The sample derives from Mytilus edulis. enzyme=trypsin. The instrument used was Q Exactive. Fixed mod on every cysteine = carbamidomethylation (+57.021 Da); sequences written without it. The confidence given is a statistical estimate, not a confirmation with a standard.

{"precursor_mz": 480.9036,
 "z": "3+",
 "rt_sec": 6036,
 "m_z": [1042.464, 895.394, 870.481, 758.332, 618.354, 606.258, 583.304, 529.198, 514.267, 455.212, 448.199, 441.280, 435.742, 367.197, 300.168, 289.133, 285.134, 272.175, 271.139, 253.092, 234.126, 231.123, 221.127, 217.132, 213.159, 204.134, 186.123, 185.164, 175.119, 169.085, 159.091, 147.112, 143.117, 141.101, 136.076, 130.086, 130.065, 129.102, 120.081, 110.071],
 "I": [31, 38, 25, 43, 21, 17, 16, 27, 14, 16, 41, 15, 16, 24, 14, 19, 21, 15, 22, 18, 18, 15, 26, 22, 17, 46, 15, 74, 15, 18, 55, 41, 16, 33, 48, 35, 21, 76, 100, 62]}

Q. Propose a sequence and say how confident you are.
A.
* VLWFHDEFYGK (confidence 99%)

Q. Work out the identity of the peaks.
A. 147.112 [y1] | 204.134 [y2] | 367.197 [y3] | 514.267 [y4] | 758.332 [y6] | 895.394 [y7] | 448.199 [y7(2+)] | 1042.464 [y8] | 213.159 [b2] | 129.102 [y1-18] | 130.086 [y1-17] | 186.123 [y2-18] | 606.258 [y9-17(2+)] | 455.212 [b7-18(2+)] | 185.164 [a2] | 253.092 [int HD] | 272.175 [int LW-28] | 285.134 [int FH] | 300.168 [int LW] | 110.071 [immonium H] | 120.081 [immonium F] | 136.076 [immonium Y] | 159.091 [immonium W]

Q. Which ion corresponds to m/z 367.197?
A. That peak, m/z 367.197, is y3: the last 3 residues (YGK), charge 1+.

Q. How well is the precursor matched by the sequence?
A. With a calculated m/z of 480.9031, the error comes to +1.1 ppm.